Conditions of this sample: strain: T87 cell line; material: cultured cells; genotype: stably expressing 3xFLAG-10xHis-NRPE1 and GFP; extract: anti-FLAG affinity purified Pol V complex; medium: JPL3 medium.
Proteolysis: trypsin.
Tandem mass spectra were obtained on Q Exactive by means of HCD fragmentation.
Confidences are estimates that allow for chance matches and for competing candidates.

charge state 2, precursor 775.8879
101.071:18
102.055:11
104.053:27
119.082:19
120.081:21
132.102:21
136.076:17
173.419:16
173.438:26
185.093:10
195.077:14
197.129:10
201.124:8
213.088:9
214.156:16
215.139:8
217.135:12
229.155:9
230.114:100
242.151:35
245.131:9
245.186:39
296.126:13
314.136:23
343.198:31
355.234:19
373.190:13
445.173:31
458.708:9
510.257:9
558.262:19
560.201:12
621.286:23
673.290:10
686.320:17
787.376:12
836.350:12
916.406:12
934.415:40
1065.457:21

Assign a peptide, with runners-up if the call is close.
TQIYDPSEMIQII (prob. 90%)

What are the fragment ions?
Q immonium 101.071
E immonium 102.055
M immonium 104.053
y1 132.102
Y immonium 136.076
internal PS 185.093
b2-NH3 213.088
internal QI-CO 214.156
internal MI-CO 217.135
b2 230.114
internal QI 242.151
internal MI 245.131
y2 245.186
internal PSE-H2O 296.126
internal PSE 314.136
b3 343.198
y3-H2O 355.234
internal MIQ 373.190
internal PSEM 445.173
internal PSEMI 558.262
b5 621.286
internal PSEMIQ 686.320
b8-H2O 916.406
b8 934.415
b9 1065.457

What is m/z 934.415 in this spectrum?
m/z 934.415, ion b8, the first 8 residues (TQIYDPSE), charge 1+.

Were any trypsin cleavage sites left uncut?
None present.

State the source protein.
RuvB-like protein 1 (RIN1, Q9FMR9), residues 365 to 377; the same sequence is also encoded elsewhere (other genes: 1).

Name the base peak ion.
Identity of m/z 230.114: b2 - the first 2 residues (TQ), charge 1+.